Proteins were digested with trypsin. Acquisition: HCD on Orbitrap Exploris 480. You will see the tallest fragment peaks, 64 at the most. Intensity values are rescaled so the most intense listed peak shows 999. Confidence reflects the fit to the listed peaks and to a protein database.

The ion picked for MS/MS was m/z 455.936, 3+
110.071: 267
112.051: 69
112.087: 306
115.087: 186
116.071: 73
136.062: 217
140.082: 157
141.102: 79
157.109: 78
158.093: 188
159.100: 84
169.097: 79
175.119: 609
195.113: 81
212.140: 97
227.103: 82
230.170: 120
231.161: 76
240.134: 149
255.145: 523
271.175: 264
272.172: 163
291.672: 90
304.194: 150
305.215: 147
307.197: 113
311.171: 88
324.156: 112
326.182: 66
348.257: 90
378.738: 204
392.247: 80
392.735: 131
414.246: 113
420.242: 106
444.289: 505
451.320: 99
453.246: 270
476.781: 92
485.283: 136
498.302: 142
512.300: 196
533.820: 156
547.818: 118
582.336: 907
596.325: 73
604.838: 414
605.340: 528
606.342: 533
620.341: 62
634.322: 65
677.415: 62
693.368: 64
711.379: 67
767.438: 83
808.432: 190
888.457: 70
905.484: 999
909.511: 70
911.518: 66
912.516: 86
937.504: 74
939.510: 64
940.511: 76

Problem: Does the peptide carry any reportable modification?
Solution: Yes, the following: a TMTpro tag on the N-terminus.

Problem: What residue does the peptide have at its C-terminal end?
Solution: It is arginine (R).

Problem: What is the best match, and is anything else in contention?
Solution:
  (tmtpro)-RPPEPAAAPR [confident, 99%]

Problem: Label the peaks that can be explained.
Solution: y1 = 175.119, y2 = 272.172, y4 = 414.246, y5 = 485.283, y6 = 582.336, y6(2+) = 291.672, y7 = 711.379, y8 = 808.432, y9 = 905.484, y9(2+) = 453.246, b1(2+) = 231.161, b4(2+) = 392.735, b6(2+) = 476.781, b7(2+) = 512.300, b8(2+) = 547.818, y1-H2O = 157.109, y1-NH3 = 158.093, y2-NH3 = 255.145, y3-NH3 = 326.182, y7-H2O = 693.368, y9-NH3 = 888.457, b2-NH3(2+) = 271.175, b4-NH3 = 767.438, internal-PA-CO = 141.102, internal-PA = 169.097, internal-PP = 195.113, internal-PE = 227.103, internal-PAA = 240.134, internal-PAAA = 311.171, internal-PPE = 324.156, immonium R-NH3 = 112.087, whole tag = 305.215